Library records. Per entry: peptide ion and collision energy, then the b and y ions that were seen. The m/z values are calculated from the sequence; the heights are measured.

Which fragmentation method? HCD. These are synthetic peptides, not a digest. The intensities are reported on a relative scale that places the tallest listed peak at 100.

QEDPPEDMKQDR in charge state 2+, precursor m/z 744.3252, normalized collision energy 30
  175.119 (5%) = y1
  258.108 (2%) = b2
  373.135 (5%) = b3
  418.204 (2%) = y3
  509.735 (7%) = y8^2+
  558.261 (100%) = y9^2+
  615.775 (2%) = y10^2+
  677.340 (5%) = y5
  792.367 (3%) = y6
  921.409 (2%) = y7
  1018.462 (9%) = y8
  1115.515 (24%) = y9
  1230.542 (3%) = y10

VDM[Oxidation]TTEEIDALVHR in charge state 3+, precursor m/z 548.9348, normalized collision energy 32
  156.593 (3%) = y2^2+
  175.119 (35%) = y1
  206.127 (5%) = y3^2+
  215.103 (51%) = b2
  262.669 (9%) = y4^2+
  298.187 (15%) = y5^2+
  312.178 (51%) = y2
  355.701 (13%) = y6^2+
  362.138 (13%) = b3
  411.246 (74%) = y3
  412.243 (11%) = y7^2+
  463.186 (4%) = b4
  476.764 (6%) = y8^2+
  524.330 (44%) = y4
  541.285 (10%) = y9^2+
  564.233 (2%) = b5
  591.809 (19%) = y10^2+
  595.367 (58%) = y5
  693.276 (4%) = b6
  710.394 (100%) = y6
  715.851 (13%) = y12^2+
  773.364 (20%) = y13^2+
  822.319 (11%) = b7
  952.521 (23%) = y8
  1081.564 (18%) = y9
  1182.611 (13%) = y10
  1283.659 (6%) = y11

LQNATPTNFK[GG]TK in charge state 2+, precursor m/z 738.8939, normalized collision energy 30
  147.113 (4%) = y1
  242.150 (35%) = b2
  248.160 (3%) = y2
  356.193 (14%) = b3
  427.230 (7%) = b4
  475.259 (6%) = y7^2+
  490.298 (6%) = y3
  525.783 (3%) = y8^2+
  528.278 (4%) = b5
  618.323 (1%) = y10^2+
  637.367 (5%) = y4
  682.352 (2%) = y11^2+
  751.410 (5%) = y5
  852.457 (3%) = y6
  949.510 (100%) = y7
  1050.558 (31%) = y8
  1121.595 (15%) = y9
  1235.638 (30%) = y10
  1330.675 (1%) = b11

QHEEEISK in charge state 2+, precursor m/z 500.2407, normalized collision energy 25
  147.113 (46%) = y1
  234.145 (67%) = y2
  266.125 (17%) = b2
  347.229 (19%) = y3
  383.672 (14%) = b6^2+
  395.167 (4%) = b3
  436.211 (51%) = y7^2+
  476.271 (13%) = y4
  605.314 (37%) = y5
  734.357 (100%) = y6
  766.337 (14%) = b6
  853.369 (5%) = b7
  871.416 (6%) = y7

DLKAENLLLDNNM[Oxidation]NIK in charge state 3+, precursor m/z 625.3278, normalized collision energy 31
  147.113 (34%) = y1
  229.118 (17%) = b2
  260.197 (10%) = y2
  374.240 (10%) = y3
  375.184 (4%) = y6^2+
  489.240 (14%) = y8^2+
  521.275 (8%) = y4
  545.782 (7%) = y9^2+
  635.318 (17%) = y5
  671.336 (24%) = b6
  749.361 (40%) = y6
  784.420 (78%) = b7
  864.388 (100%) = y7
  897.504 (60%) = b8
  977.472 (52%) = y8
  1090.556 (11%) = y9

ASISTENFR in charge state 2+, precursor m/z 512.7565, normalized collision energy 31
  159.076 (11%) = b2
  175.119 (5%) = y1
  272.160 (2%) = b3
  322.187 (3%) = y2
  359.193 (3%) = b4
  433.722 (2%) = y7^2+
  436.230 (7%) = y3
  565.273 (12%) = y4
  666.321 (33%) = y5
  753.353 (100%) = y6
  866.437 (16%) = y7
  953.469 (3%) = y8

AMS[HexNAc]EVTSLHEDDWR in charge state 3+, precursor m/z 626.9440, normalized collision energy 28
  175.119 (3%) = y1
  203.085 (7%) = b2
  361.198 (56%) = y2
  476.225 (4%) = y3
  529.239 (2%) = y8^2+
  579.762 (7%) = y9^2+
  580.269 (4%) = b9^2+
  591.252 (4%) = y4
  629.297 (7%) = y10^2+
  693.818 (5%) = y11^2+
  720.295 (9%) = y5
  721.307 (3%) = b5
  838.874 (100%) = y12^2+
  857.354 (22%) = y6
  970.438 (6%) = y7
  1057.470 (13%) = y8
  1158.517 (21%) = y9
  1159.530 (12%) = b9
  1257.586 (5%) = y10

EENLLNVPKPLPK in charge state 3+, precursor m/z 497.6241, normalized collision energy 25
  244.166 (7%) = y2
  259.092 (5%) = b2
  340.229 (12%) = y6^2+
  373.135 (1%) = b3
  389.763 (10%) = y7^2+
  446.784 (33%) = y8^2+
  454.302 (6%) = y4
  503.326 (100%) = y9^2+
  559.868 (25%) = y10^2+
  616.890 (34%) = y11^2+
  679.450 (33%) = y6
  681.411 (3%) = y12^2+
  778.519 (4%) = y7
  892.561 (5%) = y8
  1005.646 (2%) = y9

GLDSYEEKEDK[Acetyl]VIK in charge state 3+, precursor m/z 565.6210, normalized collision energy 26
  147.113 (3%) = y1
  171.113 (15%) = b2
  260.197 (3%) = y2
  286.140 (3%) = b3
  515.793 (2%) = y8^2+
  529.371 (2%) = y4
  580.314 (3%) = y9^2+
  644.398 (1%) = y5
  661.846 (8%) = y10^2+
  705.362 (23%) = y11^2+
  762.875 (100%) = y12^2+
  773.440 (3%) = y6
  901.535 (2%) = y7
  1030.578 (2%) = y8
  1159.620 (1%) = y9